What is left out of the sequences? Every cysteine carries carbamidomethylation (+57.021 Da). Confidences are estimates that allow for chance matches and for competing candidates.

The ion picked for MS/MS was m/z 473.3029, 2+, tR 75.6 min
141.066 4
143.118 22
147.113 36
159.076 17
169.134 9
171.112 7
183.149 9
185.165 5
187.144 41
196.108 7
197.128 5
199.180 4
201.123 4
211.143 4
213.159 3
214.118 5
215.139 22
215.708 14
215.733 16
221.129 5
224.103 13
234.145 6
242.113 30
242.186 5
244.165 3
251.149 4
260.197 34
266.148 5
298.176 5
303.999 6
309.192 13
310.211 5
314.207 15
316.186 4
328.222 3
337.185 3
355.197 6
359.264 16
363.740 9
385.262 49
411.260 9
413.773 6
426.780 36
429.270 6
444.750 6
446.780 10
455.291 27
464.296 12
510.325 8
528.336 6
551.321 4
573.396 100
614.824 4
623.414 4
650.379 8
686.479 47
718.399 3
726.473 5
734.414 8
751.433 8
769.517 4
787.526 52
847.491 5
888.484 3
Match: GTTITLVLK
Conf.: confident, 99%
Mods: none
Matched intensity: 62%
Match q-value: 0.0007
Protein: Endoplasmin (HSP90B1, Q95M18)
Taxon: Bos taurus
Measured neutral mass: 944.591 Da
Order taken from the database: G1-T2, T5-L6
Fragment matches:
141.066 4 b2-H2O
143.118 22 ?
147.113 36 y1
159.076 17 b2
169.134 9 ?
171.112 7 ?
183.149 9 ?
185.165 5 int LV-CO
187.144 41 int TI-CO
196.108 7 ?
197.128 5 int TI-H2O
199.180 4 ?
201.123 4 ?
211.143 4 ?
213.159 3 int LV
214.118 5 ?
215.139 22 int TI
215.708 14 ?
215.733 16 ?
221.129 5 ?
224.103 13 ?
234.145 6 ?
242.113 30 b3-H2O
242.186 5 y2-H2O
244.165 3 ?
251.149 4 ?
260.197 34 y2
266.148 5 ?
298.176 5 int TTI-H2O
303.999 6 ?
309.192 13 ?
310.211 5 int ITL-H2O
314.207 15 int TLV
316.186 4 int TTI
328.222 3 int ITL
337.185 3 ?
355.197 6 b4-H2O
359.264 16 y3
363.740 9 ?
385.262 49 y7-H2O^2+
411.260 9 ?
413.773 6 ?
426.780 36 ?
429.270 6 int TITL
444.750 6 ?
446.780 10 ?
455.291 27 ?
464.296 12 precursor-H2O^2+
510.325 8 ?
528.336 6 ?
551.321 4 ?
573.396 100 y5
614.824 4 ?
623.414 4 ?
650.379 8 ?
686.479 47 y6
718.399 3 ?
726.473 5 ?
734.414 8 ?
751.433 8 ?
769.517 4 y7-H2O
787.526 52 y7
847.491 5 ?
888.484 3 ?

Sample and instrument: Organism(s): Bos taurus. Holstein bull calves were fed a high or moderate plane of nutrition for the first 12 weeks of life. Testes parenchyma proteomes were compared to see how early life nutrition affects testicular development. Recorded for this sample: material: testes parenchyma. Digestion enzyme: trypsin. Data were collected with HCD fragmentation on Q Exactive.